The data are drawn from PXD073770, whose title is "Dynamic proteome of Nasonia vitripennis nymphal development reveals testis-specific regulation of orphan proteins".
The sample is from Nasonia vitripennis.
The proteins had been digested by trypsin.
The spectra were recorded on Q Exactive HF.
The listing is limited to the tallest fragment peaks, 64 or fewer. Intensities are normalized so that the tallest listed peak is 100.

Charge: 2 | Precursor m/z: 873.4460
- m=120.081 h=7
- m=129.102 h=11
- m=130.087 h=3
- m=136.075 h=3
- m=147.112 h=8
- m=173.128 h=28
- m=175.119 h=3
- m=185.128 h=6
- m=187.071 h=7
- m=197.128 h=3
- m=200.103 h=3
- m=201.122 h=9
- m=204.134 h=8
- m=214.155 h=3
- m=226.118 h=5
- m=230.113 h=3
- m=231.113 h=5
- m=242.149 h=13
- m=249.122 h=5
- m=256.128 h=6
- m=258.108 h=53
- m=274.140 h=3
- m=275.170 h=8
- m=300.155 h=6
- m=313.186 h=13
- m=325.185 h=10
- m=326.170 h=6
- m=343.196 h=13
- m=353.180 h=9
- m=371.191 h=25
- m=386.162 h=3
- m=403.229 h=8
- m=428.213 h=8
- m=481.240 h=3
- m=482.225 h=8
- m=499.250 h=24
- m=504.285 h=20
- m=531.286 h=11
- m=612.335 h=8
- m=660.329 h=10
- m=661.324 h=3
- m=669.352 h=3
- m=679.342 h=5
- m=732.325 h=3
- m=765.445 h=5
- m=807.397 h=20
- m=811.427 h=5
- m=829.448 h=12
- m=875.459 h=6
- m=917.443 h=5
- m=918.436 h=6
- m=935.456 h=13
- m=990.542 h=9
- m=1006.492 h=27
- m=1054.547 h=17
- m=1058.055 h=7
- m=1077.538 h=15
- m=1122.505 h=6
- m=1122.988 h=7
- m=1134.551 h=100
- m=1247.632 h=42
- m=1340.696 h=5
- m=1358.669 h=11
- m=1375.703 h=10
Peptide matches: {"ADALQIGAAQFEQQAGK": 0.99}
Modified residues: none
Calculated mass: 1744.8744 Da
Explained intensity: 74%
Cleavages seen: 15 of 16
Neutral mass: 1744.877 Da
Order taken from the database: A1-D2
Peak identities:
y1: 147.112
y2: 204.134
y3: 275.170
y4: 403.229
y5: 531.286
y6: 660.329
y7: 807.397
y8: 935.456
y9: 1006.492
y10: 1077.538
y11: 1134.551
y12: 1247.632
y13: 1375.703
b2: 187.071
b3: 258.108
b4: 371.191
b5: 499.250
b6: 612.335
b7: 669.352
b9: 811.427
y1-H2O: 129.102
y1-NH3: 130.087
y8-H2O: 917.443
y8-NH3: 918.436
y13-NH3: 1358.669
y13-H2O++: 679.342
b4-H2O: 353.180
b5-H2O: 481.240
b5-NH3: 482.225
a3: 230.113
a4: 343.196
AL internal: 185.128
AQ internal: 200.103
LQ-CO internal: 214.155
LQ internal: 242.149
DAL internal: 300.155
ALQ internal: 313.186
DALQ internal: 428.213
immonium F: 120.081